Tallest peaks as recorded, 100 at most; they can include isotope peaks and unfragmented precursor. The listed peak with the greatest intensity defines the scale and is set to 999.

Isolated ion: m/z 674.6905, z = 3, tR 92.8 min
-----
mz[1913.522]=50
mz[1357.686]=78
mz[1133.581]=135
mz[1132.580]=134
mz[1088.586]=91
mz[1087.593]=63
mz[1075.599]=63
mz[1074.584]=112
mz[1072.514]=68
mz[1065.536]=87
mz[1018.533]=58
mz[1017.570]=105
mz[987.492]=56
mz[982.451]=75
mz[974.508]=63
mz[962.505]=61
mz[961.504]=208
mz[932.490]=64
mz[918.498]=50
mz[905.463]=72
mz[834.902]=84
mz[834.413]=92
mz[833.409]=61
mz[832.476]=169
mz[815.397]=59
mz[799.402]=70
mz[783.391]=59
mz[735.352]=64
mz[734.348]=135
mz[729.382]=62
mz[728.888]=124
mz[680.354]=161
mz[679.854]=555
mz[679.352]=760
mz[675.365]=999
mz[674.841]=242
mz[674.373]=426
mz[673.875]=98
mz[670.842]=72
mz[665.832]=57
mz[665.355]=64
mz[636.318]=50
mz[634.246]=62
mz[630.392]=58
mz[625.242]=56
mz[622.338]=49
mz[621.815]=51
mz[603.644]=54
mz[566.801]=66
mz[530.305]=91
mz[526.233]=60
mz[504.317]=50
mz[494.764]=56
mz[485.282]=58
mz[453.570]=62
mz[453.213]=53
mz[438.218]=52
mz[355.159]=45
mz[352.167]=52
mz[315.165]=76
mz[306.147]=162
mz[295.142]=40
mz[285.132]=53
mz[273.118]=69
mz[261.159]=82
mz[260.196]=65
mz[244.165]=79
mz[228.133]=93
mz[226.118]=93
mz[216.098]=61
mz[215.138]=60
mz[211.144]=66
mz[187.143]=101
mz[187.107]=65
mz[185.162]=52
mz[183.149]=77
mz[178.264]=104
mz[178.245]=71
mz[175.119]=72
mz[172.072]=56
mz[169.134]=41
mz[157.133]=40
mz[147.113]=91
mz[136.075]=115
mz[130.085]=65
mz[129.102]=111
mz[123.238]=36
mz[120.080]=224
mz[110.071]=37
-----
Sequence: TGFFLVPQN(deam)GQPLHNPVR (85%); else TGFFLVPQNGQ(deam)PLHNPVR (10%)
Positional isomers that this scan does not fully resolve.
Modified residues: deamidation on N9
Matched intensity: 34%
Observed mass: 2021.050 Da
Residues whose order the peaks leave open: T1-G2, P7-Q8, G10-Q11, P12-L13, N15-V17
Fragment annotation, taking the likeliest candidate: 110.071 (imm(H)), 120.080 (imm(F)), 175.119 (y1), 306.147 (b3), 352.167 (internal GFF), 453.213 (b4), 485.282 (y4), 566.801 (y10++), 622.338 (y5), 665.355 (b6), 670.842 (y12-NH3++), 679.352 (y12++), 679.854 (y12++ 13C), 680.354 (y12++ 13C2), 728.888 (y13++), 832.476 (y7), 932.490 (y16++), 987.492 (b9-H2O), 1017.570 (y9), 1132.580 (y10), 1133.581 (y10 13C), 1357.686 (y12)

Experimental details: Sample details: organism: Saccharomyces cerevisiae. Proteolysis: trypsin. Fragmentation was done with HCD.